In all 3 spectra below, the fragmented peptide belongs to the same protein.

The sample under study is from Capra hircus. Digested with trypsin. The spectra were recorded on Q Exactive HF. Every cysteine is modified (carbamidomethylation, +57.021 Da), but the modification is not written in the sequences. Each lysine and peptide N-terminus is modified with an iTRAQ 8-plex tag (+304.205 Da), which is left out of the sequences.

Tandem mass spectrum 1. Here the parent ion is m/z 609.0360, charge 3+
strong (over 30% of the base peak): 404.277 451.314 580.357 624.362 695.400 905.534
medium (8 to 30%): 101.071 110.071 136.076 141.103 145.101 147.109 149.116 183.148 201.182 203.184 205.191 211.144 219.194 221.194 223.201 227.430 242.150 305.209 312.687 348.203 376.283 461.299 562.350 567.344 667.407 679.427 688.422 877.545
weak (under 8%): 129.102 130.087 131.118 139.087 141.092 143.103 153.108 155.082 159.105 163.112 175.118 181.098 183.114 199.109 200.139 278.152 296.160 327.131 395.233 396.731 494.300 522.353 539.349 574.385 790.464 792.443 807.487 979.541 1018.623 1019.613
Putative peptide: VYGAPLLQVEK (very high, 99%)
What each peak is: 451.314 is y1; 580.357 is y2; 679.427 is y3; 807.487 is y4; 404.277 is b1; 567.344 is b2; 624.362 is b3; 695.400 is b4; 792.443 is b5; 905.534 is b6; 1018.623 is b7; 562.350 is y2-H2O; 790.464 is y4-NH3; 395.233 is y4-H2O²⁺; 376.283 is a1; 539.349 is a2; 667.407 is a4; 877.545 is a6; 183.148 is int. PL-CO; 211.144 is int. PL; 242.150 is int. LQ; 101.071 is imm(Q); 136.076 is imm(Y); 305.209 is cleaved tag

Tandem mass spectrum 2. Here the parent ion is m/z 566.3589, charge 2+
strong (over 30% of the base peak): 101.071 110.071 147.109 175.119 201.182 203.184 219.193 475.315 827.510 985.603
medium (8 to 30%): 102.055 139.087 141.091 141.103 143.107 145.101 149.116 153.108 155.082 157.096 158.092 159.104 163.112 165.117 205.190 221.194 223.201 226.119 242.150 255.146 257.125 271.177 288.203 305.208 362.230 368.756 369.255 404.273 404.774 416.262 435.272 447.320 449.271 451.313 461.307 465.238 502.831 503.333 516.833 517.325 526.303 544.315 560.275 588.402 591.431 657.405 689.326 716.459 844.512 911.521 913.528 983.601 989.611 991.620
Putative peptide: GLLQQIR (very high, 99%)
What each peak is: 175.119 is y1; 288.203 is y2; 416.262 is y3; 544.315 is y4; 657.405 is y5; 362.230 is b1; 475.315 is b2; 588.402 is b3; 716.459 is b4; 844.512 is b5; 158.092 is y1-NH3; 271.177 is y2-NH3; 447.320 is a2; 101.071 is imm(Q)

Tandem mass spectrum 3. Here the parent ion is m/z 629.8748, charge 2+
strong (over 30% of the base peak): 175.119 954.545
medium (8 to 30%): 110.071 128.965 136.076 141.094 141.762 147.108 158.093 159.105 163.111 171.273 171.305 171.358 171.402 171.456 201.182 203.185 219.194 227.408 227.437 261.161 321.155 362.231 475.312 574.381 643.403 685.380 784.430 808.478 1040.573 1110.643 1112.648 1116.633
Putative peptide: GIVSFLYR (high, 95%)
What each peak is: 175.119 is y1; 784.430 is y6; 362.231 is b1; 475.312 is b2; 574.381 is b3; 808.478 is b5; 158.093 is y1-NH3; 321.155 is y2-NH3; 643.403 is b4-H2O; 136.076 is imm(Y)

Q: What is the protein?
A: Alpha-1,3-mannosyl-glycoprotein 2-beta-N-acetylglucosaminyltransferase (MGAT1, A0A452DZX1).

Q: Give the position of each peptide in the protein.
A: GLLQQIR (70-76), VYGAPLLQVEK (364-374), GIVSFLYR (420-427).

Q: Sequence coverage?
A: The coverage comes to 26 of 447 residues, or 6%.